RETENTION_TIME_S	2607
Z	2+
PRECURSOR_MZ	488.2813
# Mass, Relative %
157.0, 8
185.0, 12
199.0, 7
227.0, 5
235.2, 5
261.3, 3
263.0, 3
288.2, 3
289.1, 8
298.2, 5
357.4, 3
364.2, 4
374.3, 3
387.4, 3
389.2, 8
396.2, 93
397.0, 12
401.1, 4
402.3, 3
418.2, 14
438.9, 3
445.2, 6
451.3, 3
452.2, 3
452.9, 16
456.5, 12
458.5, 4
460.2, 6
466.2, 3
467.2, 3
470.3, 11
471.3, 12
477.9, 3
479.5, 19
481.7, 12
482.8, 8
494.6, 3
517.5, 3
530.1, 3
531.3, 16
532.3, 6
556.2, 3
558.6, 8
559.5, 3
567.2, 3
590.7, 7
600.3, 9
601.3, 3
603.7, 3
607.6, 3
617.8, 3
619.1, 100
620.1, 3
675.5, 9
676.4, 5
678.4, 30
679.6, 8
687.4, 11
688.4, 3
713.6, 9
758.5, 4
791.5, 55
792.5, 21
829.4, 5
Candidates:
  ALLM(+15.99)LEAAK (99%)
Chemical formula: C43H78N10O13S | Bonds covered: 8 of 8 | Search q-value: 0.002 | From protein: Replication factor C subunit 3 (RfC38, Q7KLW6) | Protein's organism: Drosophila melanogaster | Measured neutral mass: 974.548 Da
Labelled peaks: y3 = 289.1, b3 = 298.2, y7^2 = 396.2, y4 = 418.2, b4 = 445.2, y8^2 = 452.9, precursor-H2O^2 = 479.5, y5 = 531.3, y5 13C = 532.3, y6 = 678.4, y6 13C = 679.6, b6 = 687.4, b6 13C = 688.4, b7 = 758.5, y7 = 791.5, y7 13C = 792.5, b8 = 829.4

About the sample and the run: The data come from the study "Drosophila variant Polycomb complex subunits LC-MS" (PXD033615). This sample is of Drosophila melanogaster origin. Experimental condition: material: embryo nuclear extract; time: 12 to 24 h embryos; treatment: bait Jarid2; genotype: BioTAP-tagged transgenic line; method: BioTAP-XL affinity purification. Proteolytic enzyme: trypsin. Fragmentation was carried out by CID. Fragment tolerance: 0.5 m/z.